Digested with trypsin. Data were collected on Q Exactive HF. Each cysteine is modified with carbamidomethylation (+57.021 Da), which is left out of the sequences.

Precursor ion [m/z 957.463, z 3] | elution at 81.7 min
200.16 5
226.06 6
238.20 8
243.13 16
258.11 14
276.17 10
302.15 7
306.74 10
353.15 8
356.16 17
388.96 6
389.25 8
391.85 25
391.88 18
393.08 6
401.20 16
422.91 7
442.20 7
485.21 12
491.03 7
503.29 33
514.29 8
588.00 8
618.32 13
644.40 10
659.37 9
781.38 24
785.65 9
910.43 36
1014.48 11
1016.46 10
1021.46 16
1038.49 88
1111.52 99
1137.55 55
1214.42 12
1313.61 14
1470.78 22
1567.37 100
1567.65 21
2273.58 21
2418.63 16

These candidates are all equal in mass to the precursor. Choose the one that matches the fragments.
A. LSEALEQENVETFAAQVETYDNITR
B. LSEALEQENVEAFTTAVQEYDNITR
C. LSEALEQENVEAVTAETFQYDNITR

B; LSEALEQENVEAFTTAVQEYDNITR.

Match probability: 98%
Peak identities: y2 = 276.17, y3 = 389.25, y4 = 503.29, y5 = 618.32, y6 = 781.38, y7 = 910.43, y8 = 1038.49, y9 = 1137.55, b4 = 401.20, b5 = 514.29, b9 = 1014.48, b12 = 1313.61, y8-NH3 = 1021.46